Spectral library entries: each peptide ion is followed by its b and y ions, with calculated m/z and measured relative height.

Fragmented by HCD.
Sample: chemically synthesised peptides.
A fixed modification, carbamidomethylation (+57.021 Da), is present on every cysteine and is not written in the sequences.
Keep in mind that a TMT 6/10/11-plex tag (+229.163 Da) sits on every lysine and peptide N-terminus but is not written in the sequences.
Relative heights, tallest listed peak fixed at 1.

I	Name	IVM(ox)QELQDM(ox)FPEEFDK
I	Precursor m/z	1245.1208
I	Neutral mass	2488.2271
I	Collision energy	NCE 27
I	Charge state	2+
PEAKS
343.254 Th, 0.250 <b1>
376.276 Th, 1.000 <y1>
442.323 Th, 0.250 <b2>
491.303 Th, 0.125 <y2>
638.371 Th, 0.250 <y3>
767.414 Th, 0.125 <y4>
846.459 Th, 0.250 <b5>
959.543 Th, 0.125 <b6>
993.509 Th, 0.625 <y6>
1087.602 Th, 0.125 <b7>
1140.578 Th, 0.125 <y7>
1202.629 Th, 0.375 <b8>
1287.613 Th, 0.250 <y8>

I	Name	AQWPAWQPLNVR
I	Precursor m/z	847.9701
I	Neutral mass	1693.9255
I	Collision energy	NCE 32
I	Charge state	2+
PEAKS
175.119 Th, 0.200 <y1>
274.187 Th, 0.050 <y2>
301.207 Th, 0.390 <b1>
388.230 Th, 0.040 <y3>
429.266 Th, 0.890 <b2>
501.314 Th, 0.010 <y4>
540.801 Th, 0.020 <y9^2>
598.367 Th, 0.280 <y5>
615.345 Th, 0.640 <b3>
633.841 Th, 0.020 <y10^2>
712.398 Th, 0.030 <b4>
726.426 Th, 0.100 <y6>
783.435 Th, 0.230 <b5>
912.505 Th, 0.090 <y7>
969.514 Th, 0.140 <b6>
983.542 Th, 0.090 <y8>
1080.595 Th, 1.000 <y9>
1097.573 Th, 0.280 <b7>
1266.674 Th, 0.240 <y10>
1307.710 Th, 0.020 <b9>
1394.733 Th, 0.160 <y11>
1421.753 Th, 0.030 <b10>
1520.821 Th, 0.040 <b11>

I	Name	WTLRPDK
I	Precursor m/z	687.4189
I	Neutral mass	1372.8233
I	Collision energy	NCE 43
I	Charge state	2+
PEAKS
376.276 Th, 1.000 <y1>
393.745 Th, 0.080 <b4^2>
416.250 Th, 0.310 <b1>
499.785 Th, 0.130 <b6^2>
517.297 Th, 0.360 <b2>
588.355 Th, 0.590 <y3>
630.381 Th, 0.220 <b3>
744.457 Th, 0.310 <y4>
786.482 Th, 0.120 <b4>
998.562 Th, 0.470 <b6>

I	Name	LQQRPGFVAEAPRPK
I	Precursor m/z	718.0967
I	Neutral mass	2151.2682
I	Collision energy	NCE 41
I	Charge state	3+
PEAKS
315.218 Th, 0.030 <y3^2>
343.254 Th, 0.320 <b1>
363.745 Th, 0.140 <y4^2>
376.276 Th, 0.360 <y1>
378.240 Th, 0.130 <b4^2>
399.263 Th, 0.720 <y5^2>
471.313 Th, 0.280 <b2>
473.328 Th, 1.000 <y2>
528.811 Th, 0.050 <b7^2>
548.837 Th, 0.040 <y8^2>
578.345 Th, 0.060 <b8^2>
599.371 Th, 0.230 <b3>
613.864 Th, 0.090 <b9^2>
622.372 Th, 0.040 <y9^2>
678.385 Th, 0.370 <b10^2>
699.409 Th, 0.300 <y11^2>
713.904 Th, 0.160 <b11^2>
726.482 Th, 0.120 <y4>
755.473 Th, 0.110 <b4>
762.430 Th, 0.040 <b12^2>
797.519 Th, 0.160 <y5>
840.481 Th, 0.100 <b13^2>
841.489 Th, 0.090 <y13^2>
889.007 Th, 0.070 <b14^2>
905.518 Th, 0.040 <y14^2>
997.599 Th, 0.290 <y7>
1243.736 Th, 0.050 <y9>
1355.763 Th, 0.100 <b10>
1397.810 Th, 0.170 <y11>

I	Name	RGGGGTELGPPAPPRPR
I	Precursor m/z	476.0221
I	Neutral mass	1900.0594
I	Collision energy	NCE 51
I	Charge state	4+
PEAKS
175.119 Th, 0.150 <y1>
193.639 Th, 0.020 <b1^2>
263.166 Th, 0.040 <y4^2>
272.172 Th, 0.210 <y2>
279.172 Th, 0.020 <b4^2>
307.682 Th, 0.050 <b5^2>
311.693 Th, 0.140 <y5^2>
347.211 Th, 0.020 <y6^2>
358.206 Th, 0.180 <b6^2>
386.271 Th, 0.050 <b1>
395.738 Th, 0.040 <y7^2>
422.727 Th, 1.000 <b7^2>
444.264 Th, 0.010 <y8^2>
479.269 Th, 0.130 <b8^2>
507.780 Th, 0.240 <b9^2>
525.326 Th, 0.070 <y4>
556.307 Th, 0.010 <b10^2>
557.336 Th, 0.020 <b4>
614.357 Th, 0.040 <b5>
622.378 Th, 0.110 <y5>
693.415 Th, 0.040 <y6>
715.405 Th, 0.080 <b6>
790.468 Th, 0.080 <y7>
815.455 Th, 0.010 <b15^2>
844.447 Th, 0.200 <b7>
1014.553 Th, 0.030 <b9>

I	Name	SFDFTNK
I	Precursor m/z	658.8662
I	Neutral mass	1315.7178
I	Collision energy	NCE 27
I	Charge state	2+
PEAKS
317.202 Th, 0.180 <b1>
376.276 Th, 0.170 <y1>
464.271 Th, 0.120 <b2>
490.319 Th, 0.130 <y2>
579.298 Th, 1.000 <b3>
591.366 Th, 0.090 <y3>
726.366 Th, 0.060 <b4>
738.435 Th, 0.720 <y4>
827.414 Th, 0.070 <b5>
853.462 Th, 0.130 <y5>
941.457 Th, 0.070 <b6>
1000.530 Th, 0.110 <y6>

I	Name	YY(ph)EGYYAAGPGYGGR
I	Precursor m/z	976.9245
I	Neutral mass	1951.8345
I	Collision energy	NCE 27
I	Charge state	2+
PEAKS
175.119 Th, 0.190 <y1>
289.162 Th, 0.310 <y3>
393.234 Th, 0.280 <b1>
452.225 Th, 0.160 <y4>
606.299 Th, 0.520 <y6>
636.263 Th, 0.190 <b2>
663.321 Th, 1.000 <y7>
734.358 Th, 0.650 <y8>
765.306 Th, 0.490 <b3>
805.395 Th, 0.510 <y9>
822.327 Th, 0.200 <b4>
985.391 Th, 0.460 <b5>
1131.522 Th, 0.180 <y11>
1148.454 Th, 0.460 <b6>
1188.543 Th, 0.460 <y12>
1219.491 Th, 0.490 <b7>
1290.528 Th, 0.770 <b8>
1317.586 Th, 0.090 <y13>
1347.550 Th, 0.480 <b9>
1560.615 Th, 0.180 <y14>
1664.687 Th, 0.110 <b12>

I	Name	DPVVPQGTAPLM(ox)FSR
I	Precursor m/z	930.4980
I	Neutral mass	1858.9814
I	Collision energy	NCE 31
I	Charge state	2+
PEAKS
175.119 Th, 0.030 <y1>
262.151 Th, 0.010 <y2>
345.197 Th, 0.800 <b1>
409.219 Th, 0.020 <y3>
442.250 Th, 0.050 <b2>
541.318 Th, 0.400 <b3>
610.808 Th, 0.050 <y11^2>
640.387 Th, 1.000 <b4>
737.440 Th, 0.010 <b5>
758.403 Th, 0.020 <y14^2>
766.392 Th, 0.040 <y6>
837.429 Th, 0.020 <y7>
865.498 Th, 0.040 <b6>
938.476 Th, 0.020 <y8>
995.498 Th, 0.030 <y9>
1023.567 Th, 0.030 <b8>
1094.604 Th, 0.090 <b9>
1123.556 Th, 0.020 <y10>
1220.609 Th, 0.510 <y11>
1304.741 Th, 0.010 <b11>
1319.678 Th, 0.050 <y12>
1451.777 Th, 0.350 <b12>
1515.799 Th, 0.190 <y14>

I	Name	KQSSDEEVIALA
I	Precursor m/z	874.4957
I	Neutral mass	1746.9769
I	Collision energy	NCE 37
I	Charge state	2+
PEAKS
203.139 Th, 0.020 <y2>
567.314 Th, 0.200 <b6^2>
587.428 Th, 0.020 <b1>
631.835 Th, 1.000 <b7^2>
681.369 Th, 0.410 <b8^2>
715.487 Th, 0.010 <b2>
737.911 Th, 0.090 <b9^2>
773.430 Th, 0.030 <b10^2>
1004.578 Th, 0.030 <b5>
1133.620 Th, 0.020 <b6>
1262.663 Th, 0.060 <b7>
1361.731 Th, 0.020 <b8>

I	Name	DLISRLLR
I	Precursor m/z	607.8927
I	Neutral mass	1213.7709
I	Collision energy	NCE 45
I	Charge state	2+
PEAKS
175.119 Th, 0.990 <y1>
288.203 Th, 0.110 <y2>
345.197 Th, 1.000 <b1>
379.256 Th, 0.020 <y6^2>
401.287 Th, 0.170 <y3>
407.753 Th, 0.340 <b5^2>
435.798 Th, 0.260 <y7^2>
458.281 Th, 0.840 <b2>
464.295 Th, 0.070 <b6^2>
520.837 Th, 0.090 <b7^2>
557.388 Th, 0.030 <y4>
571.365 Th, 0.680 <b3>
644.420 Th, 0.040 <y5>
658.397 Th, 0.250 <b4>
757.504 Th, 0.030 <y6>
814.498 Th, 0.090 <b5>
870.588 Th, 0.110 <y7>
927.582 Th, 0.030 <b6>

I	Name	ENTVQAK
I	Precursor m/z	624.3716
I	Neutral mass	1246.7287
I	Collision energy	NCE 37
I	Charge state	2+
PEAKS
359.213 Th, 0.640 <b1>
376.276 Th, 0.760 <y1>
447.313 Th, 0.820 <y2>
473.256 Th, 0.490 <b2>
574.303 Th, 0.680 <b3>
575.371 Th, 0.980 <y3>
673.372 Th, 1.000 <b4>
674.440 Th, 0.440 <y4>
775.488 Th, 0.330 <y5>
801.430 Th, 0.580 <b5>
872.468 Th, 0.400 <b6>
889.530 Th, 0.900 <y6>

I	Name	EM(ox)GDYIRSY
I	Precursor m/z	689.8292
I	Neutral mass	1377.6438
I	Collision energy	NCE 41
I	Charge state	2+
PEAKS
182.081 Th, 0.192 <y1>
269.113 Th, 0.154 <y2>
359.213 Th, 0.481 <b1>
425.214 Th, 0.154 <y3>
506.248 Th, 0.038 <b2>
538.298 Th, 0.404 <y4>
555.776 Th, 0.019 <b7^2>
563.270 Th, 0.019 <b3>
678.297 Th, 0.327 <b4>
701.362 Th, 1.000 <y5>
816.389 Th, 0.058 <y6>
841.360 Th, 0.135 <b5>
873.410 Th, 0.269 <y7>

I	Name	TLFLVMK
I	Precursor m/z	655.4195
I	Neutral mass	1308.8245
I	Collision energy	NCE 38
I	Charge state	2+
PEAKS
331.218 Th, 1.000 <b1>
376.276 Th, 0.700 <y1>
444.302 Th, 0.720 <b2>
507.316 Th, 0.770 <y2>
591.370 Th, 0.700 <b3>
606.385 Th, 0.440 <y3>
704.454 Th, 0.500 <b4>
719.469 Th, 0.270 <y4>
803.523 Th, 0.260 <b5>
866.537 Th, 0.150 <y5>
934.563 Th, 0.040 <b6>
979.621 Th, 0.060 <y6>